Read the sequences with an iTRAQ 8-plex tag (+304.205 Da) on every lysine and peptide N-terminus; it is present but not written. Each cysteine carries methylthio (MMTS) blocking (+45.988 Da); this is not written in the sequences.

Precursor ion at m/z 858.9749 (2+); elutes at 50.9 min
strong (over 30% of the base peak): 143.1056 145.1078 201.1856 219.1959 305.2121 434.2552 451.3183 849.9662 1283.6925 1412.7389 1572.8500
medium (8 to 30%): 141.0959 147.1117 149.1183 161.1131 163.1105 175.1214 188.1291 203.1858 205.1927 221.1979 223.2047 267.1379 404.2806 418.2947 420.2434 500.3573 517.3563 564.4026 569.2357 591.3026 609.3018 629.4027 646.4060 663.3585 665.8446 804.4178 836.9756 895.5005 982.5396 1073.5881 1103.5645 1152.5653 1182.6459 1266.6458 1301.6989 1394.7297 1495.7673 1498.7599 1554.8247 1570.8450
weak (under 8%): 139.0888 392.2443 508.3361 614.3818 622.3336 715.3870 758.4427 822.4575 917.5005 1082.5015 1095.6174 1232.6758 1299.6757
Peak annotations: y(1) +R at 175.1214, y(4) +LVL at 500.3573, y(5) +E at 629.4027, y(6) +E at 758.4427, y(7) +H at 895.5005, y(8) +S at 982.5396, y(9) +I at 1095.6174, y(10) +S at 1182.6459, y(11) +T at 1283.6925, b(1) +E at 434.2552, b(3) +TS at 622.3336, b(5) +IS at 822.4575, b(8)^2 +HEE at 609.3018, b(9)^2 +L at 665.8446, b(10)^2 +V at 715.3870, y(11)-NH3 at 1266.6458, precursor-H2O^2 at 849.9662, tag ion at 305.2121
Plausible peptides:
1) ETSISHEELVLR: 0.99
Modified residues: only the fixed ones
Explained intensity: 28%
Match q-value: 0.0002
Observed mass: 1715.935 Da
Stretches of unproven order: none

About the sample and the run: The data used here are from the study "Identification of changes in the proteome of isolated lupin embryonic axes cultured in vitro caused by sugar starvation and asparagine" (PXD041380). Organisms in this study: Lupinus albus and Lupinus mutabilis. Experimental condition: material: embryonic axes; time: 96 h in vitro culture; medium: Heller medium. Digestion protease: trypsin. Tandem mass spectra were obtained on Q Exactive.